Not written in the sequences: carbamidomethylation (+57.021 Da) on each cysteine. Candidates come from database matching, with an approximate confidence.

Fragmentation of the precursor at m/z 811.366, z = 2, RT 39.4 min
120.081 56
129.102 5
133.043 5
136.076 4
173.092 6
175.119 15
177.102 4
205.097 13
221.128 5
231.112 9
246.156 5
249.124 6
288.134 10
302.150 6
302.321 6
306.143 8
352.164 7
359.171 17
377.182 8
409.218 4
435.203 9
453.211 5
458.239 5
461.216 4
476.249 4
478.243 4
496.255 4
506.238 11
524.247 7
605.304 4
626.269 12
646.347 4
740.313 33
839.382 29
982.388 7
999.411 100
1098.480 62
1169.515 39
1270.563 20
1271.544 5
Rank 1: FGFTAVCVNGCYAR (very strong, 99%)
Modified residues: only the fixed ones | Calculated monoisotopic mass: 1620.7177 Da | Share of listed intensity explained: 92% | Bonds covered: 11 of 13 | Order taken from the database: F1-G2, G10-C11
Ions assigned: 175.119 = y1; 246.156 = y2; 409.218 = y3; 626.269 = y5; 740.313 = y6; 839.382 = y7; 999.411 = y8; 1098.480 = y9; 1169.515 = y10; 1270.563 = y11; 205.097 = b2; 352.164 = b3; 453.211 = b4; 524.247 = b5; 982.388 = y8-NH3; 435.203 = b4-H2O; 506.238 = b5-H2O; 605.304 = b6-H2O; 177.102 = a2; 496.255 = a5; 173.092 = int(TA); 221.128 = int(FT-CO); 231.112 = int(FT-H2O); 249.124 = int(FT); 288.134 = int(GFT-H2O); 306.143 = int(GFT); 359.171 = int(VCV); 377.182 = int(GFTA); 120.081 = Imm-F; 133.043 = Imm-C(cam); 136.076 = Imm-Y

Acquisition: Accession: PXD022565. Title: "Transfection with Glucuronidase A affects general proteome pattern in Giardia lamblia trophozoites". The biological material was derived from Giardia duodenalis assemblage B. The sample: strain: WBC6; material: trophozoites; genotype: wild type (untransfected); medium: modified TYI-S-33. Cleaved with trypsin. MS instrument: Q Exactive HF | fragmentation: HCD.